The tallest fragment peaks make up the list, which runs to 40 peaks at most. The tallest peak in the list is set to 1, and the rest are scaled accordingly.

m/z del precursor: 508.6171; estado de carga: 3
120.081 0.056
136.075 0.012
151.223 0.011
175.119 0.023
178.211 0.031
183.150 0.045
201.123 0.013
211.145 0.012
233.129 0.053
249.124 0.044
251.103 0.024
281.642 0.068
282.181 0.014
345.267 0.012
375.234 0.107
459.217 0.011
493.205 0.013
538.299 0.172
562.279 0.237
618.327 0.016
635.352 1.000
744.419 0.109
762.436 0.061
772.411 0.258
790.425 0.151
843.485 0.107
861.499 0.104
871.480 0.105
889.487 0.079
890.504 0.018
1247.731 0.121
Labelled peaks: {"imm F": 120.081, "imm Y": 136.075, "y1": 175.119, "int. PL-CO": 183.150, "int. SI": 201.123, "int. PL": 211.145, "a2": 249.124, "int. YS": 251.103, "b4-H2O++": 281.642, "y3": 375.234, "y4": 538.299, "b4-H2O": 562.279, "y5-NH3": 618.327, "y5": 635.352, "b6-H2O": 772.411, "b6": 790.425, "a7": 861.499, "b7-H2O": 871.480, "b7": 889.487, "y10": 1247.731}
Top hit: EFFRPLVPYSIR
Estimated confidence: 99%
Calculated mass: 1522.8296 Da | Error: -0.1 ppm | Explained intensity: 86% | Cleavages seen: 6 of 11 | Precursor neutral mass: 1522.829 Da

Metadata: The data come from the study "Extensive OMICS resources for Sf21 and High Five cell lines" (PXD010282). The study's record names Spodoptera frugiperda and Trichoplusia ni. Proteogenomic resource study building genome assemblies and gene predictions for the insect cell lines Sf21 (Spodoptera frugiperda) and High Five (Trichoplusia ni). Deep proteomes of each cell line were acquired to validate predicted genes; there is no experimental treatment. Recorded for this sample: strain: High Five; material: cells; extract: tryptic peptides, high pH reversed-phase prefractionated; method: MaxQuant Andromeda peak list, HCD FTMS. Enzyme used for proteolysis: trypsin. Multiply charged fragments may be listed at their singly charged m/z, since the data were charge-deconvoluted.